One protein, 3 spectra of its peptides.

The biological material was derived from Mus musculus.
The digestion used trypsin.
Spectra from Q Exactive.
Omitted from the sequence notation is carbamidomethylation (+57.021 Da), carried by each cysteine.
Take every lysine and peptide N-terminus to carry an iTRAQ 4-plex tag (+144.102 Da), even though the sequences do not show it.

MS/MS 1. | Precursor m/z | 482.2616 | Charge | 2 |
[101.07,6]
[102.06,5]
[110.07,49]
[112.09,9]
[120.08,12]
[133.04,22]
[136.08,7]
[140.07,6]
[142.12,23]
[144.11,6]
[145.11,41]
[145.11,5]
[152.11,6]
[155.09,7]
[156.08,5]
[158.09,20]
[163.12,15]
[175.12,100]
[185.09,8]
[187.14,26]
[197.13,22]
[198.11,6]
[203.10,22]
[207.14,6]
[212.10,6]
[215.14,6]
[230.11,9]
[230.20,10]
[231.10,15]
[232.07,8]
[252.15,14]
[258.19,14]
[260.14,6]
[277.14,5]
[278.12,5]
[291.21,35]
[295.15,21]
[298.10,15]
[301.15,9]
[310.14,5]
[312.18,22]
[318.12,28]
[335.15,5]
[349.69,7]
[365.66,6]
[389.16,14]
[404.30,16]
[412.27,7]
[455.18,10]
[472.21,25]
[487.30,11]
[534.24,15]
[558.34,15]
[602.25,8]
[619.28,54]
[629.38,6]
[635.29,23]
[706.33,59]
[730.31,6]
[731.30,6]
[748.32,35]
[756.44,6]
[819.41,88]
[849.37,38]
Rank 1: LATGAACR 99%
Peak identities:
m/z 175.12: y1
m/z 706.33: y7
m/z 145.11: cleaved tag
m/z 318.12: y2-NH3
m/z 635.29: y6
m/z 133.04: C(cam) immonium
m/z 158.09: y1-NH3
m/z 558.34: b5
m/z 534.24: y5
m/z 389.16: y3-NH3
m/z 258.19: b1
m/z 487.30: b4
m/z 230.20: a1
m/z 301.15: ATGA internal
m/z 112.09: R-NH3 immonium
m/z 230.11: ATG internal
m/z 412.27: b3-H2O
m/z 629.38: b6
m/z 212.10: ATG-H2O internal
m/z 335.15: y2

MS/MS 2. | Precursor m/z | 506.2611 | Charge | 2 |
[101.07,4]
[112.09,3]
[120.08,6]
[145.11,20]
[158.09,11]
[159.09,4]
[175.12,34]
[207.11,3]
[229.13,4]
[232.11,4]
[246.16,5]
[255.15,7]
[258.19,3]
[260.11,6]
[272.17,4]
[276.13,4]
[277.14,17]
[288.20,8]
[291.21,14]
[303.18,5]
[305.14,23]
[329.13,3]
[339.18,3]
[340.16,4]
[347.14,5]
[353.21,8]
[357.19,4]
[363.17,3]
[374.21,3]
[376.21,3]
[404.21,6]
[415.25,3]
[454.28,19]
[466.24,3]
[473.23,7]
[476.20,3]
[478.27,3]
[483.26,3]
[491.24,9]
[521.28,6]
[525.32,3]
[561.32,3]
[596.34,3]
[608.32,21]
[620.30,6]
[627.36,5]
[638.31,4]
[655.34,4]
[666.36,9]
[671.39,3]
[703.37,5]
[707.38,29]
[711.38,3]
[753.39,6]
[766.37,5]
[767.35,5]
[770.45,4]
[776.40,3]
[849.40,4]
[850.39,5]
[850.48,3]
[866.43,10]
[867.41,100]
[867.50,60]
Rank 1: CVSFQAR 99%
Peak identities:
m/z 175.12: y1
m/z 707.38: y6
m/z 305.14: b1
m/z 608.32: y5
m/z 145.11: cleaved tag
m/z 277.14: a1
m/z 158.09: y1-NH3
m/z 491.24: b3
m/z 473.23: b3-H2O
m/z 404.21: b2
m/z 620.30: b4-H2O
m/z 120.08: F immonium
m/z 521.28: y4
m/z 766.37: b5
m/z 246.16: y2
m/z 229.13: y2-NH3
m/z 638.31: b4
m/z 357.19: y3-NH3
m/z 101.07: Q immonium
m/z 112.09: R-NH3 immonium
m/z 376.21: a2
m/z 363.17: SFQ internal
m/z 374.21: y3

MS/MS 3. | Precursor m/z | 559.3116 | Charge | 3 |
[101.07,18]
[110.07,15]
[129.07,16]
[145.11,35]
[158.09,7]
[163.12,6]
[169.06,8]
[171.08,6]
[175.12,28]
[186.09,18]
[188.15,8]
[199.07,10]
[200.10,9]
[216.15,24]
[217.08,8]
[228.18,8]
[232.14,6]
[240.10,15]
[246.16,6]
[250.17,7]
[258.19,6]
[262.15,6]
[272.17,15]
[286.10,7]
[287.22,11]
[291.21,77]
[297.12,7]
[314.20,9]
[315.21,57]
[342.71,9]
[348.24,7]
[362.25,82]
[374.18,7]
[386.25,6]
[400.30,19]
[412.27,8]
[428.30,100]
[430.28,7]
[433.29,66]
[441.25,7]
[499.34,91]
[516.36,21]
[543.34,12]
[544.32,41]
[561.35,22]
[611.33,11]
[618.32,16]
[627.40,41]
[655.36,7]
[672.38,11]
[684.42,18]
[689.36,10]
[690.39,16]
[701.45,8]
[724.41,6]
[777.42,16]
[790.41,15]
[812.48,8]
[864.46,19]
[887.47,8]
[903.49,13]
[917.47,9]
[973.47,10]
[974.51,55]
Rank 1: AVLAQGQSSEQAAK 99%
Peak identities:
m/z 428.30: b3
m/z 499.34: b4
m/z 362.25: y2
m/z 291.21: y1
m/z 433.29: y3
m/z 315.21: b2
m/z 974.51: y8-H2O
m/z 627.40: b5
m/z 544.32: y4-NH3
m/z 145.11: cleaved tag
m/z 216.15: b1
m/z 561.35: y4
m/z 400.30: a3
m/z 864.46: y7
m/z 101.07: Q immonium
m/z 186.09: QG internal
m/z 684.42: b6
m/z 777.42: y6
m/z 690.39: y5
m/z 543.34: y4-H2O
m/z 287.22: a2
m/z 672.38: y5-H2O
m/z 199.07: SE-H2O internal
m/z 200.10: AQ internal
m/z 188.15: a1
m/z 812.48: b7
m/z 217.08: SE internal
m/z 158.09: QG-CO internal

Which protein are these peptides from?
Protein deacetylase HDAC6 (Hdac6, Q9Z2V5).

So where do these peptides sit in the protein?
CVSFQAR (127-133), LATGAACR (580-587), AVLAQGQSSEQAAK (902-915).

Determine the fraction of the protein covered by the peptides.
The protein has 1149 residues and they cover 29 of them (3%).